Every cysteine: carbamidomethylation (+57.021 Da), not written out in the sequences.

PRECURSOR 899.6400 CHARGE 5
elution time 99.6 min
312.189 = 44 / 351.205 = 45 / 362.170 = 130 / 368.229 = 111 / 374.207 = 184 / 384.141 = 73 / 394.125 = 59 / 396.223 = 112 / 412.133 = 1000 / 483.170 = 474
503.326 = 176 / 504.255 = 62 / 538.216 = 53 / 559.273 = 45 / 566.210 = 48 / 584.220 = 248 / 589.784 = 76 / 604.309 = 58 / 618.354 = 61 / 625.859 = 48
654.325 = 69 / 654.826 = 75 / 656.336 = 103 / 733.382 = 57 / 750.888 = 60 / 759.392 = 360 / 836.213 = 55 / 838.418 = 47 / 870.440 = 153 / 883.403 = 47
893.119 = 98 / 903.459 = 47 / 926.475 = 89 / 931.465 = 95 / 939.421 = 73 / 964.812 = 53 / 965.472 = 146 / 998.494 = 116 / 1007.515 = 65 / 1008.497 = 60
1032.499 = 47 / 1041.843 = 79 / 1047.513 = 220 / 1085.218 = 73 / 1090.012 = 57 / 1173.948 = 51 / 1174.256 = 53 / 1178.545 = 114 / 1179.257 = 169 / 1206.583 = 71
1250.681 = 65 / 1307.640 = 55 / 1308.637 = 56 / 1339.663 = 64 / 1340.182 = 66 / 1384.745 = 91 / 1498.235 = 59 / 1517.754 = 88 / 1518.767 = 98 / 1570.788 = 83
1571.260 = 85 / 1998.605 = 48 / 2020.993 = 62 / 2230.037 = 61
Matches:
1) EGPEATPYLPNAIFTTN(+0.98)PFVRPDDYGIPITAQHHDDKTVR | very weak
2) EGPEATPYLPN(+0.98)AIFTTNPFVRPDDYGIPITAQHHDDKTVR | very weak
The peaks do not settle the modification site.
Observed mass: 4493.164 Da
Fragment annotation for the leading candidate: 312.189 is internal PIT | 362.170 is internal TPY | 374.207 is internal PYL | 394.125 is internal DDY | 396.223 is internal LPNA | 503.326 is y4 | 504.255 is y8++ | 559.273 is y9-H2O++ | 618.354 is y5 | 654.325 is y11++ | 654.826 is y11++ isotope | 656.336 is internal PYLPNA | 733.382 is y6 | 750.888 is y13-NH3++ | 759.392 is y13++ | 870.440 is y7 | 893.119 is y23+++ | 931.465 is y24+++ | 1007.515 is y8 | 1032.499 is y18-NH3++ | 1206.583 is y10 | 1307.640 is y11 | 1308.637 is y11 isotope | 1517.754 is y13 | 1518.767 is y13 isotope | 1571.260 is y27++

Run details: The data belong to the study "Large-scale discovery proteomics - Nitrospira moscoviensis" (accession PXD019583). The specimen is from Nitrospira moscoviensis. Recorded for this sample: run type: fraction series; strain: M-1; genome: NZ_CP011801.1; material: cells; medium: NOB mineral salts medium with nitrite; setting: membrane bioreactor, steady state; extract: soluble protein fraction, high pH reversed-phase fractionated; fraction: high pH fraction 6. Enzyme: trypsin. Analysis was carried out on Q Exactive.